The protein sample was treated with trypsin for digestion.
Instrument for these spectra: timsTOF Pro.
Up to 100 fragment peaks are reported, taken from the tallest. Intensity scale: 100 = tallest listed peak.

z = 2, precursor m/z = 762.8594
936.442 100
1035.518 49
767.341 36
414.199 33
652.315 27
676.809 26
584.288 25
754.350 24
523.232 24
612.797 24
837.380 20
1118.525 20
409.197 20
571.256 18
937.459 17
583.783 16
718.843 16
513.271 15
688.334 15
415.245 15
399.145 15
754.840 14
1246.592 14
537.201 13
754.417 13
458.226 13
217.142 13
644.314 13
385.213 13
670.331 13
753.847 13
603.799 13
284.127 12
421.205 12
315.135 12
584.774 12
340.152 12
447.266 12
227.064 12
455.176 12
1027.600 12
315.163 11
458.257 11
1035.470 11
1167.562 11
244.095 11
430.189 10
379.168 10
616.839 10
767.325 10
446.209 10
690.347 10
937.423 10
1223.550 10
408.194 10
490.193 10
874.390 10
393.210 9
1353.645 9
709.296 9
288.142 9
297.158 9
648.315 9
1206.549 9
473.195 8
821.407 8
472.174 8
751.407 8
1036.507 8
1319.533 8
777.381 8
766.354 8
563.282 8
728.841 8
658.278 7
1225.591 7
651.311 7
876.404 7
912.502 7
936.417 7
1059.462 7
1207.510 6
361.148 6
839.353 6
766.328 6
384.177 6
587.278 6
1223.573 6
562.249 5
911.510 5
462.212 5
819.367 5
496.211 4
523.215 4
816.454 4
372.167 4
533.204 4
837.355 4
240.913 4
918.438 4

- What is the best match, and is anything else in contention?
  ATEGMVVADKN[Deamidated]C[Propionamide]SK
Certainty: near certain
Not ruled out: -

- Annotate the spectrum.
  408.194 = y3 +C[Propionamide]SK, 523.215 = y4 +N[Deamidated], 651.311 = y5 +K, 766.328 = y6 +D, 837.380 = y7 +A, 936.442 = y8 +V, 1035.518 = y9 +V, 583.783 = y10++ +M, 1223.573 = y11 +G, 676.809 = y12++ +E, 490.193 = b5, 688.334 = b7 +VV, 874.390 = b9 +AD, 819.367 = y7-H2O, 918.438 = y8-H2O, 1206.549 = y11-NH3, 284.127 = b3-H2O, 571.256 = b6-H2O, 670.331 = b7-H2O, 753.847 = parent-H2O++, 754.350 = parent-NH3++, 315.163 = int. ADK, 430.189 = int. ADKN[Deamidated], 533.204 = int. DKN[Deamidated]C[Propionamide]

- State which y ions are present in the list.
  y3, y4, y5, y6, y7, y8, y9, y10, y11 and y12.

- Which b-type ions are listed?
  b5, b7 and b9.